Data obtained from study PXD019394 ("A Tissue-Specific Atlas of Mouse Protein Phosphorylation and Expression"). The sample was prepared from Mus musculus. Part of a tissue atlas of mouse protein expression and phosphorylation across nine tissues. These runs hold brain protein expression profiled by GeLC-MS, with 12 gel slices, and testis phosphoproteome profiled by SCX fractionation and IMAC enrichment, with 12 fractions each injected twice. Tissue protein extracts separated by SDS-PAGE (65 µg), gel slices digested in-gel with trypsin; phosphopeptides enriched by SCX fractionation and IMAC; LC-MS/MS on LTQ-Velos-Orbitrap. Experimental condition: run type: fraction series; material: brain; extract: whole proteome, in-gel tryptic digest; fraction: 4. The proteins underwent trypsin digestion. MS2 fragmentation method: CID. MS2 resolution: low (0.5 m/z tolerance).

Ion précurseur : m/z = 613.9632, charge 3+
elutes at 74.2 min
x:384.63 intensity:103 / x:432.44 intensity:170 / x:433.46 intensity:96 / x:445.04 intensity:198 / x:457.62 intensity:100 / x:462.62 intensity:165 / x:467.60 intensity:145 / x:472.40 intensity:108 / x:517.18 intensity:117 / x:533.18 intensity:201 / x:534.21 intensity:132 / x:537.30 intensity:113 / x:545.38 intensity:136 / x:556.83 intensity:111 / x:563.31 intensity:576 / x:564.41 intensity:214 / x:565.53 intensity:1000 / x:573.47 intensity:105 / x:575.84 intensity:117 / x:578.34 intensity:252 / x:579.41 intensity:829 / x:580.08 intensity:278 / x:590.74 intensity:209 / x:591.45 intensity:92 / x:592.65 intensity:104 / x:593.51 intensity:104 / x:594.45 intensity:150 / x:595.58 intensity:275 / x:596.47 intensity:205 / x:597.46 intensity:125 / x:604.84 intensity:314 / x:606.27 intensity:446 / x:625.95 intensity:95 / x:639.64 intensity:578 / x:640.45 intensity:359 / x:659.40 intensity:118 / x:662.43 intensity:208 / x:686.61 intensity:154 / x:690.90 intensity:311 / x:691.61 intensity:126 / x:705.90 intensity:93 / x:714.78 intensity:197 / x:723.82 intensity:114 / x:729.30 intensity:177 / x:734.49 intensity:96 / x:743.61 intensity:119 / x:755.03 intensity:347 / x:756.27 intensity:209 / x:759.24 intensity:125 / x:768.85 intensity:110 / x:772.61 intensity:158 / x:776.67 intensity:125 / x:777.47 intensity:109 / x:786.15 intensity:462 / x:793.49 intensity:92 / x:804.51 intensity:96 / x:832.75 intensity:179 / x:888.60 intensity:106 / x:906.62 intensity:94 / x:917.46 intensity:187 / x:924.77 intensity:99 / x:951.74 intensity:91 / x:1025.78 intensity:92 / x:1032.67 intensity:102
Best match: VPQSIC[Carbamidomethyl]TMFNVMVDAK
ID confidence: 99%
PTMs: carbamidomethylation on C6
Calculated monoisotopic mass: 1838.8729 Da
Share of listed intensity explained: 17%
Species: Mus musculus
Residues whose order the peaks leave open: V1-S4, I5-C6, T7-M8, F9-N10, M12-K16
Assigned peaks: 563.31 is y5, 564.41 is y5 M+1, 578.34 is y10++, 639.64 is b11++, 662.43 is y6, 714.78 is y12++, 917.46 is b8